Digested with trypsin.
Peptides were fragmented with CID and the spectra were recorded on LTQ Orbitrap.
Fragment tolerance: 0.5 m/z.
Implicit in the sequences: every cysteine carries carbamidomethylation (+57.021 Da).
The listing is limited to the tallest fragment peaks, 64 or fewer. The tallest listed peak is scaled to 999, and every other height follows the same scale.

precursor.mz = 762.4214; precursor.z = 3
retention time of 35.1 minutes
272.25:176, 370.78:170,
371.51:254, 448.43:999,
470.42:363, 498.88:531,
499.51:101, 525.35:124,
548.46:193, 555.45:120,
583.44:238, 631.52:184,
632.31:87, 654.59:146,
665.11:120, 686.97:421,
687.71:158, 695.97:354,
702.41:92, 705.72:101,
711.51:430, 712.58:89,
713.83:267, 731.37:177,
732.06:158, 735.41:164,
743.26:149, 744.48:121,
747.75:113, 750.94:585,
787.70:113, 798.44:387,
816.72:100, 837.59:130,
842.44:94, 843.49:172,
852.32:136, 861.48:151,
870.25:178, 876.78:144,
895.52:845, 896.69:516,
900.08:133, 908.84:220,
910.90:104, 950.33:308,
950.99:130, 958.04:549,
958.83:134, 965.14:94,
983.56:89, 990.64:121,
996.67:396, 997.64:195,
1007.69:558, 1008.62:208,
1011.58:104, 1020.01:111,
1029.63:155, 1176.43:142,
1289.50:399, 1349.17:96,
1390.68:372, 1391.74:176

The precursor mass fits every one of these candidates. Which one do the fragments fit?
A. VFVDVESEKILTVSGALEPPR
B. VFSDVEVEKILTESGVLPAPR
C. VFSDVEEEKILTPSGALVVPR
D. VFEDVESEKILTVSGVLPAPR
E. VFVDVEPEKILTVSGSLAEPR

The answer is C.

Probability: 0.99
Peaks accounted for: {"272.25": "y2", "371.51": "y3", "448.43": "y9++", "470.42": "y4", "498.88": "y10++", "548.46": "b5", "555.45": "y11++", "583.44": "y5", "654.59": "y6", "686.97": "b12-H2O++", "695.97": "b12++", "711.51": "y7", "712.58": "y7 isotope", "735.41": "b13-H2O++", "798.44": "y8", "816.72": "b15++", "852.32": "b16++", "895.52": "y9", "896.69": "y9 isotope", "908.84": "b17++", "958.04": "b18++", "996.67": "y10", "997.64": "y10 isotope", "1007.69": "b19++", "1020.01": "y19++", "1176.43": "b10", "1289.50": "b11", "1390.68": "b12", "1391.74": "b12 isotope"}